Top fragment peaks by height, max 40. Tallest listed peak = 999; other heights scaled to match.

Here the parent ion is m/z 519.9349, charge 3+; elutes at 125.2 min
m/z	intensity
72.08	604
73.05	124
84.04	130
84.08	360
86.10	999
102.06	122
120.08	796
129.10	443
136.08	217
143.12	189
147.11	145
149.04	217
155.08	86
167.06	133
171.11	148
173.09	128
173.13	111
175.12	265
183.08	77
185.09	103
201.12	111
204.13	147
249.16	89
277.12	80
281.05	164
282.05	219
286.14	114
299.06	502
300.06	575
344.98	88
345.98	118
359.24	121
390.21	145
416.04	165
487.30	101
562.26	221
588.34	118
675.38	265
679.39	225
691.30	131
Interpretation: VADPSINDASTQAIR (99%)
PTMs: none; Elemental formula: C64H108N20O25; Calculated monoisotopic mass: 1556.7794 Da; Bonds covered: 7 of 14; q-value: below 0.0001; Precursor neutral mass: 1556.783 Da; Residues whose order the peaks leave open: V1-A2, P4-A9, A13-I14
Peaks accounted for: [(175.12, "y1 +R"), (359.24, "y3 +AI"), (487.30, "y4 +Q"), (588.34, "y5 +T"), (675.38, "y6 +S"), (171.11, "b2 +VA"), (286.14, "b3 +D"), (143.12, "a2"), (72.08, "imm. V"), (84.04, "imm. Q-NH3"), (86.10, "imm. L/I")]

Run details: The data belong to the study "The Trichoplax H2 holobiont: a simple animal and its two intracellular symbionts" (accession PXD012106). The sample was obtained from Trichoplax sp. H2. Sample conditions: material: whole animals. Proteins were proteolysed with trypsin. Fragmentation by HCD; spectra measured on Q Exactive.